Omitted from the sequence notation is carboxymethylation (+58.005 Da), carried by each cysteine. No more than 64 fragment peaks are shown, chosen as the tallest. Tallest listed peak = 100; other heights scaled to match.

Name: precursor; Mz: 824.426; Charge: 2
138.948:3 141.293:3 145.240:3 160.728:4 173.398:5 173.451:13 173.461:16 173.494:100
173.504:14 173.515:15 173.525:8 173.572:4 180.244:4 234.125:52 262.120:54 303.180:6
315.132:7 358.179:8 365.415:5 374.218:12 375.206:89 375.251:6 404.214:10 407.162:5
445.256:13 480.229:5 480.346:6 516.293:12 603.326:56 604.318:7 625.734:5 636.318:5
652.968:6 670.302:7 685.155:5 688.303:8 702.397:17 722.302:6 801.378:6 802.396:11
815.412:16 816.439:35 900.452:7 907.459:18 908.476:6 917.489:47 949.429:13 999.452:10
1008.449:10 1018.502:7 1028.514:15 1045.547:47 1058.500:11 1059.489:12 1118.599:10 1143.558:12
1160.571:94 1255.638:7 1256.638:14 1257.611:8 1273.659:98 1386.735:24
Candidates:
1) NFILDQTNVSAAAQR (prob. 99%)
Mods: none | Monoisotopic mass: 1646.8376 Da | Explained intensity: 63% | Cleavages seen: 11 of 14 | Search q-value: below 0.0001 | Neutral mass: 1646.837 Da | Residues the ladder does not order: N1-F2, D5-Q6, Q14-R15
Peak annotations:
138.948:3 [n/a] 141.293:3 [n/a] 145.240:3 [n/a] 160.728:4 [n/a] 173.398:5 [n/a] 173.451:13 [n/a] 173.461:16 [n/a] 173.494:100 [n/a]
173.504:14 [n/a] 173.515:15 [n/a] 173.525:8 [n/a] 173.572:4 [n/a] 180.244:4 [n/a] 234.125:52 [a(2)] 262.120:54 [b(2)] 303.180:6 [y(2)]
315.132:7 [n/a] 358.179:8 [b(3)-NH3] 365.415:5 [n/a] 374.218:12 [y(3)] 375.206:89 [b(3)] 375.251:6 [n/a] 404.214:10 [n/a] 407.162:5 [n/a]
445.256:13 [y(4)] 480.229:5 [n/a] 480.346:6 [n/a] 516.293:12 [y(5)] 603.326:56 [y(6)] 604.318:7 [n/a] 625.734:5 [n/a] 636.318:5 [n/a]
652.968:6 [n/a] 670.302:7 [n/a] 685.155:5 [n/a] 688.303:8 [n/a] 702.397:17 [y(7)] 722.302:6 [n/a] 801.378:6 [n/a] 802.396:11 [n/a]
815.412:16 [n/a] 816.439:35 [y(8)] 900.452:7 [n/a] 907.459:18 [n/a] 908.476:6 [n/a] 917.489:47 [y(9)] 949.429:13 [n/a] 999.452:10 [n/a]
1008.449:10 [n/a] 1018.502:7 [n/a] 1028.514:15 [b(9)-NH3] 1045.547:47 [b(9)] 1058.500:11 [n/a] 1059.489:12 [n/a] 1118.599:10 [n/a] 1143.558:12 [y(11)-NH3]
1160.571:94 [y(11)] 1255.638:7 [y(12)-H2O] 1256.638:14 [b(12)-H2O] 1257.611:8 [b(12)-NH3] 1273.659:98 [y(12)] 1386.735:24 [y(13)]

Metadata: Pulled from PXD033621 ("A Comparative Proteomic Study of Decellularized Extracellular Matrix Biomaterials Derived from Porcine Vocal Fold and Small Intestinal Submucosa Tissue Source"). Sample species: Sus scrofa. The peptides come from proteins digested with trypsin. Mass spectrometer: Orbitrap Fusion.